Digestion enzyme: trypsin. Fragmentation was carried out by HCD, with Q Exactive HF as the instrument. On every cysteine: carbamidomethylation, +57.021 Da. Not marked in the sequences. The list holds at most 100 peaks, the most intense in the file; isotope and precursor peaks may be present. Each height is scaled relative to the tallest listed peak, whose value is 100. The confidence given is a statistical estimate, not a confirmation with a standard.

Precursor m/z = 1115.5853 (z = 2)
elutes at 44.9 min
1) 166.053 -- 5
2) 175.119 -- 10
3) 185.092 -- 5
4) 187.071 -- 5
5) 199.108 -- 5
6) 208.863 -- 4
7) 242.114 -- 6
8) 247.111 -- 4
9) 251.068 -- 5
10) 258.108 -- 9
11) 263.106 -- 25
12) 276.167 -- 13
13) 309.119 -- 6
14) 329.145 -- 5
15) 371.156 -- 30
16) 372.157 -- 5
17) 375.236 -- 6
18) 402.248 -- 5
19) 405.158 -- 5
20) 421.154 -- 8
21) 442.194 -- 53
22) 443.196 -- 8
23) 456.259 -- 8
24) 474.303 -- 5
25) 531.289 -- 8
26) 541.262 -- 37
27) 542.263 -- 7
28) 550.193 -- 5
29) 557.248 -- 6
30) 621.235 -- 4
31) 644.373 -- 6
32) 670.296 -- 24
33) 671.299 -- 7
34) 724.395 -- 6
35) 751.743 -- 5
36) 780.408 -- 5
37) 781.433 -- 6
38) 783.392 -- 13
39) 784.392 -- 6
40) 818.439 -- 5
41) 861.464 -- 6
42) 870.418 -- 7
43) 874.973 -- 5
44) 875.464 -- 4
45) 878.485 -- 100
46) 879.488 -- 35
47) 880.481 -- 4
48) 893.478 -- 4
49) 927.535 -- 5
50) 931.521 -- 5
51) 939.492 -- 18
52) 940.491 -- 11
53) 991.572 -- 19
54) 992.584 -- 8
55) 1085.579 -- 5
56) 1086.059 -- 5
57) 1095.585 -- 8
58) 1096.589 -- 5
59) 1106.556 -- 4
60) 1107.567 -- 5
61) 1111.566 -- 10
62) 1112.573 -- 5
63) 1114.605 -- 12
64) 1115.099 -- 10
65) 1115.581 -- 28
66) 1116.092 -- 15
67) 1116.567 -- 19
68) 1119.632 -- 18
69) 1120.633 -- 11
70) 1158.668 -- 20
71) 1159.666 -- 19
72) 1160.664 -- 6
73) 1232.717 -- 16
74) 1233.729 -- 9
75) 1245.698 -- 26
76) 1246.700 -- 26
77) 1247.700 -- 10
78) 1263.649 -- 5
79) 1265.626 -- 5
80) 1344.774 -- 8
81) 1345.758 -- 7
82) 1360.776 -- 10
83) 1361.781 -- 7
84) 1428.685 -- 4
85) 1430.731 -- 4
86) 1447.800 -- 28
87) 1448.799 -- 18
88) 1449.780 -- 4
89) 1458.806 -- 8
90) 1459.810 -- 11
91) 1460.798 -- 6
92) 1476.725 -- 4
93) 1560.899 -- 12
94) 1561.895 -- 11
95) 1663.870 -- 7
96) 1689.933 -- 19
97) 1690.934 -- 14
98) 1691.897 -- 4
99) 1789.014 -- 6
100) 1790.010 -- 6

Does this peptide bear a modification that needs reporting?
Yes, it is modified: acetylation on the N-terminus.

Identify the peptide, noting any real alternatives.
[+42.0106]-AAGEAVELSQLQIPHLENLR
ID confidence: strong
Close rivals: none in contention

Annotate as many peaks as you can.
- y1 +R, 175.119
- y3 +NL, 402.248
- y4 +E, 531.289
- y5 +L, 644.373
- y6 +H, 781.433
- y7 +P, 878.485
- y8 +I, 991.572
- y9 +Q, 1119.632
- y10 +L, 1232.717
- y11 +Q, 1360.776
- y12 +S, 1447.800
- y13 +L, 1560.899
- y14 +E, 1689.933
- y15 +V, 1789.014
- b2 +[+42.0106]-AA, 185.092
- b3 +G, 242.114
- b4 +E, 371.156
- b5 +A, 442.194
- b6 +V, 541.262
- b7 +E, 670.296
- b8 +L, 783.392
- b9 +S, 870.418
- b11 +QL, 1111.566
- b14 +QIP, 1449.780
- y7-NH3, 861.464
- int. GE, 187.071
- int. AGE, 258.108
- int. AGEA, 329.145
- b4 13C, 372.157
- b5 13C, 443.196
- b6 13C, 542.263
- b7 13C, 671.299
- b8 13C, 784.392
- y7 13C, 879.488
- y8 13C, 992.584
- b11 13C, 1112.573
- y9 13C, 1120.633
- y10 13C, 1233.729
- y11 13C, 1361.781
- y12 13C, 1448.799
- y13 13C, 1561.895
- y14 13C, 1690.934
- y15 13C, 1790.010